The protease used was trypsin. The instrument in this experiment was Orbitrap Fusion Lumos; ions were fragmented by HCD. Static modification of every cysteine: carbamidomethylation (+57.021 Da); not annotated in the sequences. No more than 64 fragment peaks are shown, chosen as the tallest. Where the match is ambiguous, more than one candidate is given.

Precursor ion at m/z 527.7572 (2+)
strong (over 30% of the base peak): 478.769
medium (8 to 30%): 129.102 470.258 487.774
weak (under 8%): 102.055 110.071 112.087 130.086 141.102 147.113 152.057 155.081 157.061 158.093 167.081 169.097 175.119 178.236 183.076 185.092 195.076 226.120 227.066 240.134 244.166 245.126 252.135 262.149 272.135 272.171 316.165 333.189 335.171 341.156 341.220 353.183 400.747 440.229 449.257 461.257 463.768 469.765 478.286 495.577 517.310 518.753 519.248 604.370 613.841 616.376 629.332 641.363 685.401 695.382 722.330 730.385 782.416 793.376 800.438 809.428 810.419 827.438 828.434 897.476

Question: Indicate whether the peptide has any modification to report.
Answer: Yes, the following: phosphorylation on S3.

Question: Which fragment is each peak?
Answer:
175.12	y1 +R
262.15	y2 +S
333.19	y3 +A
517.31	y5 +LA
616.38	y6 +V
272.14	b2 +RD
722.33	b6
158.09	y1-17
245.13	y2-17
316.17	y3-17
685.40	y7-98
800.44	y8-98
341.16	b3-98
440.23	b4-98
695.38	b7-98
782.42	b8-98
478.77	prec-98^2
518.75	prec-18^2
519.25	prec-17^2
112.09	Imm-R-17

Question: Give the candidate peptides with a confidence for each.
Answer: RDS[Phospho]VLAASR
Confidence: 99%

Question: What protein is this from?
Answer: Inositol 1,4,5-trisphosphate-gated calcium channel ITPR1 (Itpr1, P11881), residues 1586 to 1594.

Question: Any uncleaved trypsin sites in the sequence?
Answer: After R1; 1 in total.

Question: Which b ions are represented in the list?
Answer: b2 and b6.

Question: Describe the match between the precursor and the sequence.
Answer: The calculated m/z comes out at 527.7557, for an error of +2.9 ppm.